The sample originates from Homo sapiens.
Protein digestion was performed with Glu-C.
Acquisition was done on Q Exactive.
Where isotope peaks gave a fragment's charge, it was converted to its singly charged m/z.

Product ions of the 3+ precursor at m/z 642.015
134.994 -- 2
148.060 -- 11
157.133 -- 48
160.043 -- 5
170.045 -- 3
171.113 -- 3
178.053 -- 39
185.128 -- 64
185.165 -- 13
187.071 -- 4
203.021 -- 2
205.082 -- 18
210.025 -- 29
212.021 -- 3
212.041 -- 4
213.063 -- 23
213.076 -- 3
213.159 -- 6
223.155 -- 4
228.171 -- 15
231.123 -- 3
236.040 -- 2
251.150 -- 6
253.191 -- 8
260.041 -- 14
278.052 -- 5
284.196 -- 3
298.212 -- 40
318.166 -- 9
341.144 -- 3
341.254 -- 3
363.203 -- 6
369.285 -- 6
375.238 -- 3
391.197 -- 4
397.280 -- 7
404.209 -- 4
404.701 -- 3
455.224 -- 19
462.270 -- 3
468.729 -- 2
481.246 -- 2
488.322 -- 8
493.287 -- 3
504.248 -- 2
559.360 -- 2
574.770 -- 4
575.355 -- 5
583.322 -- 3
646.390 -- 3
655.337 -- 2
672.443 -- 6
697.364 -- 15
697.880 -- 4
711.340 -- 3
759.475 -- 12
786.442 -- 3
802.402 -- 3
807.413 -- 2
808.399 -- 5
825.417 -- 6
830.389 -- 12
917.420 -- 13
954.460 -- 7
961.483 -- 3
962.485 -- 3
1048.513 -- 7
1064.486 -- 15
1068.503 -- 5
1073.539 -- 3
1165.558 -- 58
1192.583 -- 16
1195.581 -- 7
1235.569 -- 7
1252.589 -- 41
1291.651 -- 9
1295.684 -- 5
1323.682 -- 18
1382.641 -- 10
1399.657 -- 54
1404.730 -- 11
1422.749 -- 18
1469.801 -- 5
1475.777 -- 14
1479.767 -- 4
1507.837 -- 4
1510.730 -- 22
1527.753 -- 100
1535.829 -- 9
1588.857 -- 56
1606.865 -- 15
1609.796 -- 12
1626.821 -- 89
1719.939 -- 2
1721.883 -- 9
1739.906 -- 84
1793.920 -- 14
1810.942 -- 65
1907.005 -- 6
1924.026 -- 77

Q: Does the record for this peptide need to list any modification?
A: No modifications to list.

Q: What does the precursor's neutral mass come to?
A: The neutral mass is 1923.023 Da, from (m/z − 1.00728) × 3.

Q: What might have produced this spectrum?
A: LAIVKFSPNEQNKHIGE
Certainty: 0.99

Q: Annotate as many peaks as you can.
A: {"148.060": "y1", "157.133": "a2", "171.113": "IG internal", "185.128": "b2", "185.165": "IV-CO internal", "187.071": "y2-H2O", "205.082": "y2", "213.159": "IV internal", "223.155": "HI-CO internal", "228.171": "VK internal", "251.150": "HI internal", "284.196": "AIV internal", "298.212": "b3", "318.166": "y3", "341.144": "PNE internal", "341.254": "IVK internal", "363.203": "KFS internal", "369.285": "a4", "375.238": "VKF internal", "397.280": "b4", "404.209": "y7-H2O++", "404.701": "y7-NH3++", "455.224": "y4", "462.270": "VKFS internal", "468.729": "y8-H2O++", "488.322": "IVKF internal", "493.287": "NKHI internal", "574.770": "y10-NH3++", "583.322": "y5", "672.443": "b6", "697.364": "y6", "711.340": "PNEQNK internal", "759.475": "b7", "807.413": "y7-H2O", "808.399": "y7-NH3", "825.417": "y7", "954.460": "y8", "1068.503": "y9", "1165.558": "y10", "1235.569": "y11-NH3", "1252.589": "y11", "1382.641": "y12-NH3", "1399.657": "y12", "1469.801": "b13", "1510.730": "y13-NH3", "1527.753": "y13", "1588.857": "b14-H2O", "1606.865": "b14", "1609.796": "y14-NH3", "1626.821": "y14", "1719.939": "b15", "1721.883": "y15-H2O", "1739.906": "y15", "1793.920": "y16-NH3", "1810.942": "y16", "1924.026": "precursor"}

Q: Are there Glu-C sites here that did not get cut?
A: Yes; the enzyme missed 1, after E10.